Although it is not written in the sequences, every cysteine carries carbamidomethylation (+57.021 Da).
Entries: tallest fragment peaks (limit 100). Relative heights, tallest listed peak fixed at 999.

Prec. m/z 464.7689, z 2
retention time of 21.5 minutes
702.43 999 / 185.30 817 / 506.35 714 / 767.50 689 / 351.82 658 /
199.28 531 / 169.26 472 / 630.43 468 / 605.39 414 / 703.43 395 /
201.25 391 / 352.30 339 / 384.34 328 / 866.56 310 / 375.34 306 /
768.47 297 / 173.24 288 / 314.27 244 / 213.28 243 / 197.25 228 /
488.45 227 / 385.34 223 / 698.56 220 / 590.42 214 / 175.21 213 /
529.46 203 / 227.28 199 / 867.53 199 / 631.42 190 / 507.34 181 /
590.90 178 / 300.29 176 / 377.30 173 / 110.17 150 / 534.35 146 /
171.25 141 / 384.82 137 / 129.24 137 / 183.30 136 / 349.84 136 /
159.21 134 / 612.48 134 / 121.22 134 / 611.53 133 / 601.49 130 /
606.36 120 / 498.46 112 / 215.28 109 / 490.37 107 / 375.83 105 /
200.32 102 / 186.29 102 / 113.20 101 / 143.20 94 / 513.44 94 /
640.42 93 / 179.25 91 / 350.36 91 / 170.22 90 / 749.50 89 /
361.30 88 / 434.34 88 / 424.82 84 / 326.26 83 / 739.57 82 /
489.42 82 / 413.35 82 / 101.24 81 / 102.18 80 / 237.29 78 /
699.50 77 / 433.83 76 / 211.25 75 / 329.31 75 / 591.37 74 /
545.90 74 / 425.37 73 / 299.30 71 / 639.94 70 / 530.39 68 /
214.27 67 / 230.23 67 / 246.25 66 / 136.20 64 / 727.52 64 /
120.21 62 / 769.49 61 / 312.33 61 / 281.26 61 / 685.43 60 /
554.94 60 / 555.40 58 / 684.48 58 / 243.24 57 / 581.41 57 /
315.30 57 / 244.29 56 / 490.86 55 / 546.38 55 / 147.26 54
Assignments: y1 +R (175.21); y3 +AM (377.30); y4 +E (506.35); y5 +V (605.39); y6 +P (702.43); y6^2+ (351.82); b2 +LL (227.28); y6-H2O (684.48); y6-NH3 (685.43); b5-H2O (534.35); a2 (199.28); y4 isotope (507.34); y5 isotope (606.36); y6 isotope (703.43)
Call: LLPVEAMR [99%]
Molecular formula: C41H73N11O11S; Explained intensity: 28%; Bonds covered: 5 of 7; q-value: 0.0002; Taxon: Nitrosopumilus maritimus; Neutral mass: 927.523 Da

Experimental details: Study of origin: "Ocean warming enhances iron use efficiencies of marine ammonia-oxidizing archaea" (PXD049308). The sample originates from Nitrosopumilus maritimus SCM1. Sample conditions: strain: SCM1; material: whole cells; medium: trace metal clean medium with 1 mM ammonia. The digesting enzyme was trypsin. MS instrument: Orbitrap Fusion. MS2 resolution: low (0.5 m/z tolerance).